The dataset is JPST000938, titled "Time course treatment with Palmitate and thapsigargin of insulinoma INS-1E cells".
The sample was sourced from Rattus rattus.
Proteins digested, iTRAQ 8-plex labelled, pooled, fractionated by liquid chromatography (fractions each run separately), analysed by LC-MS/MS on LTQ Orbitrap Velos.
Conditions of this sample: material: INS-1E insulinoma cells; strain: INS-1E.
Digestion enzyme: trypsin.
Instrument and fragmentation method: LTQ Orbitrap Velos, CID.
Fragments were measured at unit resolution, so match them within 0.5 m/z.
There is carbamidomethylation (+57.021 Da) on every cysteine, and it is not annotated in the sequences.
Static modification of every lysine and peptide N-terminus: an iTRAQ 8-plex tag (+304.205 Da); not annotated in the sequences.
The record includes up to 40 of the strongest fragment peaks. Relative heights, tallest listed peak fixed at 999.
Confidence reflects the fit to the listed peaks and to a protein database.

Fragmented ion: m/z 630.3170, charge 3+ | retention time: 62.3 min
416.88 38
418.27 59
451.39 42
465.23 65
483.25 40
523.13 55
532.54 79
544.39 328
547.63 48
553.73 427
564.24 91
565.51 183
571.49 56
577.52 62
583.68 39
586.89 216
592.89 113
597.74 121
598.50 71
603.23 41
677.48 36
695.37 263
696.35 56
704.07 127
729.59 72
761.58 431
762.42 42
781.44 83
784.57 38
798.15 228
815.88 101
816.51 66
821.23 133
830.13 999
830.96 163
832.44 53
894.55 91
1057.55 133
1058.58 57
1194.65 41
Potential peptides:
  LM[+15.9949]SELYHPDDHVL [99%]
Mods: oxidation on M2
Molecular formula: C77[13C]7H129N20[15N]O26S
Precursor mass error: -2.7 ppm
Bonds covered: 10 of 12
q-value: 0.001
Observed mass: 1887.929 Da
Residues whose order the peaks leave open: S3-E4, P8-D9
What each peak is:
416.88	y7++
418.27	b1
465.23	y4-H2O
483.25	y4
553.73	b11+++
565.51	b2
586.89	b12+++
597.74	b7++
695.37	y6
696.35	y6 13C
704.07	b9++
761.58	b10++
781.44	b4
830.13	b11++
832.44	y7
894.55	b5
1057.55	b6
1058.58	b6 13C
1194.65	b7